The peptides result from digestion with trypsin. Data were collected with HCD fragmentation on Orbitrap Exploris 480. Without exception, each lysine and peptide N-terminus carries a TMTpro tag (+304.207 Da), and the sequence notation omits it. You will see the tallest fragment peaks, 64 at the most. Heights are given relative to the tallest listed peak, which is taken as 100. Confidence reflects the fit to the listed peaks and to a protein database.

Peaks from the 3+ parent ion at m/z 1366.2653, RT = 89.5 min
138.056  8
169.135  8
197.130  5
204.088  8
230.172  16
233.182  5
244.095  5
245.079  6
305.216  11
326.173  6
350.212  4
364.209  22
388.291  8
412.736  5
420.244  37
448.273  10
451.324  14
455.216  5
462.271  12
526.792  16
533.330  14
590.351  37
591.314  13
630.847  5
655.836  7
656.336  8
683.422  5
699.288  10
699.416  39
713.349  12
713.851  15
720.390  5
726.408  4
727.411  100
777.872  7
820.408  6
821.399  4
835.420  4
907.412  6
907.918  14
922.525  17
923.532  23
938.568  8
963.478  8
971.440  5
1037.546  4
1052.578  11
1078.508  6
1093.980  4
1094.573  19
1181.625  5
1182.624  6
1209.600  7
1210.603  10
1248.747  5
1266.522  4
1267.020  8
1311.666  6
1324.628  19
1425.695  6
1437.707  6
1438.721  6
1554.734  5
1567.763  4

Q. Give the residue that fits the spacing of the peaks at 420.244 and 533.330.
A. A residue mass of 113.084, that of leucine or isoleucine (L/I), matches the observed gap of 113.086.

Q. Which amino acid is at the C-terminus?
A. Leucine or isoleucine, i.e. L/I.

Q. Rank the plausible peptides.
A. DLGHPVEEEDESGDQEDDDDEIDDGDKDQDI - 99%

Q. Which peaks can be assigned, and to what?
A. y5 at 922.53 | y6 at 1037.55 | y7 at 1094.57 | y8 at 1209.60 | y9 at 1324.63 | y10 at 1437.71 | b1 at 420.24 | b2 at 533.33 | b3 at 590.35 | b4 at 727.41 | b4^2 at 364.21 | b5^2 at 412.74 | b6 at 923.53 | b6^2 at 462.27 | b7 at 1052.58 | b7^2 at 526.79 | b8 at 1181.63 | b8^2 at 591.31 | b9^2 at 655.84 | b10 at 1425.70 | b10^2 at 713.35 | b11 at 1554.73 | b11^2 at 777.87 | b14^2 at 907.41 | b15^2 at 971.44 | a4 at 699.42 | int. PV-CO at 169.14 | int. PV at 197.13 | int. DQ at 244.10 | int. ED at 245.08 | int. PVE at 326.17 | int. PVEE at 455.22 | int. PVEEED at 699.29 | int. DGDK at 720.39 | intact tag at 305.22 | b9^2 iso1 at 656.34 | b10^2 iso1 at 713.85 | b8 iso1 at 1182.62 | y8 iso1 at 1210.60 | y10 iso1 at 1438.72